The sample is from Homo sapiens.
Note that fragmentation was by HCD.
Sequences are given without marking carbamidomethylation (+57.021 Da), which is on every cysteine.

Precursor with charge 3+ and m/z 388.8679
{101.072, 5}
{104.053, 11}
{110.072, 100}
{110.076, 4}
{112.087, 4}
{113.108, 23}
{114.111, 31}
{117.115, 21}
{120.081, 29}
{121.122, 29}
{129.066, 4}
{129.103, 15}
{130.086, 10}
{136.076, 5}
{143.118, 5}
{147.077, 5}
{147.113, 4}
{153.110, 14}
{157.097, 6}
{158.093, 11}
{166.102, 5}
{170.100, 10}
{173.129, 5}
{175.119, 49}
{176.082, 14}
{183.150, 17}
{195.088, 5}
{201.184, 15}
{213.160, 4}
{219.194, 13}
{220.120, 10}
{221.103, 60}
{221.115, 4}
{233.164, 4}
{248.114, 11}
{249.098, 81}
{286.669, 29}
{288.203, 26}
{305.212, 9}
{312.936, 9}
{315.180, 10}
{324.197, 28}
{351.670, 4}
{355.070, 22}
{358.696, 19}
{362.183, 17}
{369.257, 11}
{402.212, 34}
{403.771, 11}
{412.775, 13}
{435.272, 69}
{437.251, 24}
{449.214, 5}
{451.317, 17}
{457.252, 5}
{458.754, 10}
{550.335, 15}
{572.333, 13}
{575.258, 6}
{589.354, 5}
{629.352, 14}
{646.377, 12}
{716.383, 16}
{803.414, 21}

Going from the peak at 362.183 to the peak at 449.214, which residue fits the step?
The match is serine (S): gap 87.031, residue mass 87.032.

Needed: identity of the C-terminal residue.
It is arginine (R).

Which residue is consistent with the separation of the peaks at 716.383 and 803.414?
With a residue mass of 87.032, serine (S) matches the gap of 87.031.

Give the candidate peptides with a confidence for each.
{"[-17.0265]-QHLSSGHFLR": 0.99}

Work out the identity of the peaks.
- imm. Q, 101.072
- imm. H, 110.072
- imm. R-NH3, 112.087
- imm. F, 120.081
- y1-NH3, 158.093
- y1, 175.119
- internal-GH, 195.088
- a2, 221.103
- b2, 249.098
- y4^2+, 286.669
- y2, 288.203
- y5^2+, 315.180
- y6^2+, 358.696
- b3, 362.183
- y7^2+, 402.212
- y3, 435.272
- b4, 449.214
- y8^2+, 458.754
- y4, 572.333
- b6-H2O, 575.258
- y5, 629.352
- y6, 716.383
- y7, 803.414

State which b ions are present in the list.
b2, b3 and b4.

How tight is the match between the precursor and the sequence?
The calculated value is m/z 388.8685, and the resulting error is -1.5 ppm.

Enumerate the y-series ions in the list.
y1, y2, y3, y4, y5, y6, y7 and y8.